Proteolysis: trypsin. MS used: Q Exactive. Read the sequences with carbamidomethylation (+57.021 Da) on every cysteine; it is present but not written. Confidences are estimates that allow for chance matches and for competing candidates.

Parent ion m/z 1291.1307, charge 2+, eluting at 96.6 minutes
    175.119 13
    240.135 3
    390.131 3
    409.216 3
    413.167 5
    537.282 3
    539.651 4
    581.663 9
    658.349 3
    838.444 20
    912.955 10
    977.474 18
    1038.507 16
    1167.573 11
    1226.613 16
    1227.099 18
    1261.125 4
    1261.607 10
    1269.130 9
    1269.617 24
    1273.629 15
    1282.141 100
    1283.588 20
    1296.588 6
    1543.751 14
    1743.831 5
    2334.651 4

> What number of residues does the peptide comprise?
21 residues long.

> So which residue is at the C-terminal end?
R (arginine).

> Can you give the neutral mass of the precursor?
It is 2580.247 Da, since (m/z − 1.00728) × 2 gives that value.

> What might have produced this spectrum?
EKLQEEMLQREEAESTLQSFR (confident)

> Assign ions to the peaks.
precursor-H2O++ at 1282.141, y7 at 838.444, y16++ at 977.474, y20++ at 1226.613, y9 at 1038.507, b12 at 1543.751, y1 at 175.119, y10 at 1167.573, y15++ at 912.955, y11 at 1296.588, b14 at 1743.831, b2-H2O at 240.135, y4 at 537.282, y3 at 409.216

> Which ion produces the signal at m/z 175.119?
You are looking at y1 at m/z 175.119, which corresponds to the last residue (R), charge 1+.